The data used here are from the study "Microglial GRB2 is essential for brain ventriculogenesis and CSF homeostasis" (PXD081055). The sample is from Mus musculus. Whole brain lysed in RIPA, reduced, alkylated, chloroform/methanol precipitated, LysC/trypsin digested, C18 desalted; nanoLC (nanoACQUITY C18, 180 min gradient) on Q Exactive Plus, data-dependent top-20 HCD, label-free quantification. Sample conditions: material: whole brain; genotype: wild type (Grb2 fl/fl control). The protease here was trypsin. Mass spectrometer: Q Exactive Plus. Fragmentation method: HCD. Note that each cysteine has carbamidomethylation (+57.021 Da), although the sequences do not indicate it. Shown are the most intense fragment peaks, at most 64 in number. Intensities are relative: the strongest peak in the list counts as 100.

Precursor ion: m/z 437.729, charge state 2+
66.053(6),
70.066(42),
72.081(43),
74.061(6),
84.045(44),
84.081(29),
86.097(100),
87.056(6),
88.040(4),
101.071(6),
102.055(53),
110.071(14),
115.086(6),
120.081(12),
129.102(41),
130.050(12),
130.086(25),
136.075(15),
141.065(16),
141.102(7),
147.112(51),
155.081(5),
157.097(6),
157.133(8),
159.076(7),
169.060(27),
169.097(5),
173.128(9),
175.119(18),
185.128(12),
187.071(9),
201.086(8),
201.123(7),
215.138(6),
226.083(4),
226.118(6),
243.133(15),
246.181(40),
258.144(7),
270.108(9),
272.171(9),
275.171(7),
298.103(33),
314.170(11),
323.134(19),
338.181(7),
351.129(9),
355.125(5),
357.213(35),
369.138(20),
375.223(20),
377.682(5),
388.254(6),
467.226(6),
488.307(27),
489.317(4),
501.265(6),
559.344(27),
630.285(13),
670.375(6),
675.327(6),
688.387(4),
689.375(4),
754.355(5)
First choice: EGEALEVK
ID confidence: secure
Mods: none; Formula: C37H63N9O15; Share of listed intensity explained: 67%; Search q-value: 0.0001
Fragment ions:
66.053(6) (?),
70.066(42) (?),
72.081(43) (immonium V),
74.061(6) (?),
84.045(44) (immonium E-H2O),
84.081(29) (immonium K-NH3),
86.097(100) (immonium L/I),
87.056(6) (?),
88.040(4) (?),
101.071(6) (?),
102.055(53) (a1),
110.071(14) (?),
115.086(6) (?),
120.081(12) (?),
129.102(41) (y1-H2O),
130.050(12) (?),
130.086(25) (y1-NH3),
136.075(15) (?),
141.065(16) (?),
141.102(7) (?),
147.112(51) (y1),
155.081(5) (?),
157.097(6) (?),
157.133(8) (int AL-CO),
159.076(7) (a2),
169.060(27) (b2-H2O),
169.097(5) (?),
173.128(9) (?),
175.119(18) (?),
185.128(12) (int AL),
187.071(9) (b2),
201.086(8) (int EA),
201.123(7) (?),
215.138(6) (int LE-CO),
226.083(4) (?),
226.118(6) (?),
243.133(15) (int LE),
246.181(40) (y2),
258.144(7) (?),
270.108(9) (?),
272.171(9) (?),
275.171(7) (?),
298.103(33) (b3-H2O),
314.170(11) (int EAL),
323.134(19) (?),
338.181(7) (?),
351.129(9) (?),
355.125(5) (?),
357.213(35) (y3-H2O),
369.138(20) (b4-H2O),
375.223(20) (y3),
377.682(5) (?),
388.254(6) (?),
467.226(6) (?),
488.307(27) (y4),
489.317(4) (?),
501.265(6) (?),
559.344(27) (y5),
630.285(13) (?),
670.375(6) (y6-H2O),
675.327(6) (?),
688.387(4) (y6),
689.375(4) (?),
754.355(5) (?)